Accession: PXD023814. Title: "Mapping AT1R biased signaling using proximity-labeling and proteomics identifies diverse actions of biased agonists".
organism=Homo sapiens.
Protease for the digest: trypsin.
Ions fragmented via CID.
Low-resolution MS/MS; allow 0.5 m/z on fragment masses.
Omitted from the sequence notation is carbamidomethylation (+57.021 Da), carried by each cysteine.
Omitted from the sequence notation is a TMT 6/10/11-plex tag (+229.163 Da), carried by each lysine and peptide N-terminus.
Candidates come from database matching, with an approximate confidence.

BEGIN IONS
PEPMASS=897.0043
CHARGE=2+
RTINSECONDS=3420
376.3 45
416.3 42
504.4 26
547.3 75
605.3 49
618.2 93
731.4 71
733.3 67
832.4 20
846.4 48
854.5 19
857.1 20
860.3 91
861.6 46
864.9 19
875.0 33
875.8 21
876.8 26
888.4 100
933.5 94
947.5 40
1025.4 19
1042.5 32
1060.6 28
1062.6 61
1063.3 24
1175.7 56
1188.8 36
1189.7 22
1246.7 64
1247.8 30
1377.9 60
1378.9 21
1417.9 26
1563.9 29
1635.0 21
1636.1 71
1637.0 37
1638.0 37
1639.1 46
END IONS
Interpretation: WMALESLQTQK
Chance of being right: 0.99
Modifications: only the fixed ones; Chemical formula: C75[13C]8H135N17[15N]2O22S; Precursor error: -1.0 ppm; Bonds covered: 10 of 10; Observed mass: 1791.994 Da
Fragment annotation:
  933.5 y6
  618.2 b3
  860.3 b5
  547.3 b2
  731.4 b4
  733.3 y4
  1246.7 y9
  1062.6 y7
  1377.9 y10
  1175.7 y8
  605.3 y3
  846.4 y5
  376.3 y1
  416.3 b1
  947.5 b6
  1188.8 b8
  1042.5 b7-H2O
  1247.8 y9 13C
  1060.6 b7
  1417.9 b10
  504.4 y2
  1189.7 b8 13C
  1378.9 y10 13C
  832.4 a5